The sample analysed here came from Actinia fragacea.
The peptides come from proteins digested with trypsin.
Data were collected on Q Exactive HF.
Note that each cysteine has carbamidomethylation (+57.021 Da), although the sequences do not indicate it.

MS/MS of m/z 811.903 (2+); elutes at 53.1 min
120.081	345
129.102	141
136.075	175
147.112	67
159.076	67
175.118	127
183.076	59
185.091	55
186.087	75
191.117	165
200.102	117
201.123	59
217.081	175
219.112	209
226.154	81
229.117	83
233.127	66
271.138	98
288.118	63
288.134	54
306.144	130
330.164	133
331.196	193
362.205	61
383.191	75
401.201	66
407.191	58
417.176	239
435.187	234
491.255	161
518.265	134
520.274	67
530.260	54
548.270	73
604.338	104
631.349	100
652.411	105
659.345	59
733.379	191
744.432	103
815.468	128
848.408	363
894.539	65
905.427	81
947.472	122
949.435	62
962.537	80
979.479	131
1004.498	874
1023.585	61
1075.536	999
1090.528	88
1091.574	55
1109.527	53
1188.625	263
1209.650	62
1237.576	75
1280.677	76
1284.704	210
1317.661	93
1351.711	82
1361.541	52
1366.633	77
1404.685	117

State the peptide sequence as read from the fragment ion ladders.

The neutral mass is 1621.791 Da for the 2+ precursor at m/z 811.903.

y series from the C-terminal end, starting value H2O + H+ (19.018):
y1 175.118: +156.100 = R
y ion 491.255: +316.137 = a gap that fits C(+57.02) + R (order open)
y ion 604.338: +113.083 = L/I
y ion 733.379: +129.041 = E
y ion 848.408: +115.029 = D
y ion 947.472: +99.064 = V
y ion 1004.498: +57.026 = G
y ion 1075.536: +71.038 = A
y ion 1188.625: +113.089 = L/I
y ion 1317.661: +129.036 = E
y ion 1404.685: +87.024 = S
Beyond the last y ion, up to the whole peptide (MH+): 218.11 = a gap that fits A + F (order open)

The b series goes from the N-terminus, and its starting value is a proton (1.007):
b2 219.112: +218.105 = a gap that fits A + F (order open)
b3 306.144: +87.032 = S
b4 435.187: +129.043 = E
b5 548.270: +113.083 = L/I

Reading, N- to C-terminus: [gap 218.105]SELAGVDEL[gap 316.137]R (unresolved stretches are given as masses). Leu and Ile weigh the same, so both are written L.

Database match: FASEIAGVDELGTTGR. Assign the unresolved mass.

The gap of 218.105 is FA, calculated 218.106.
The gap of 316.137 is GTTG, calculated 316.138.
The peptide's calculated mass is 1621.795 Da.

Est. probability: 99%
Assigned peaks: {"immonium F": 120.08, "int. AS": 159.08, "y1": 175.12, "a2": 191.12, "int. SE": 217.08, "b2": 219.11, "int. ASE": 288.12, "b3-H2O": 288.13, "b3": 306.14, "int. SEI": 330.16, "int. ASEI": 401.20, "a4": 407.19, "b4-H2O": 417.18, "b4": 435.19, "y5": 491.26, "a5": 520.27, "b5-H2O": 530.26, "b5": 548.27, "y6": 604.34, "y7": 733.38, "y8": 848.41, "y9": 947.47, "y10": 1004.50, "y11": 1075.54, "y12": 1188.63, "y13": 1317.66, "y14": 1404.69}
Looks chimeric with: EQCDEFALLSQQR [z=2] - y4 518.27, y5 631.35, y6 744.43, y7 815.47, y8 962.54, y9 1091.57, y11 1366.63